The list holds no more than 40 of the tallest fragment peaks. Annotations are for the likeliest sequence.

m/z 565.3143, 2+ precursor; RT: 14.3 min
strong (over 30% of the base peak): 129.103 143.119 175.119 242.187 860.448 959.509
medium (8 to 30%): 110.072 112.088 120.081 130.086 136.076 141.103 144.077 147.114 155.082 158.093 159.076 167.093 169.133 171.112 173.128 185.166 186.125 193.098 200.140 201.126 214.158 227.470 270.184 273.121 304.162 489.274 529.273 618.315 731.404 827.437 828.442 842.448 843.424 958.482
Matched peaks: [(175.119, "y1"), (489.274, "y4"), (618.315, "y5"), (731.404, "y6"), (860.448, "y7"), (959.509, "y8"), (171.112, "b1"), (270.184, "b2"), (158.093, "y1-NH3"), (842.448, "y7-H2O"), (843.424, "y7-NH3"), (143.119, "a1"), (242.187, "a2"), (186.125, "internal GK"), (112.088, "imm R-NH3")]
Peptide candidates:
1. [Carbamidomethyl]-IVELEEGKR (80%)
2. something unlisted (20%)
Neutral mass: 1128.614 Da

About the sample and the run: The proteins were cleaved with trypsin. Mass spectrometer: Q Exactive HF. Fragmentation method: HCD.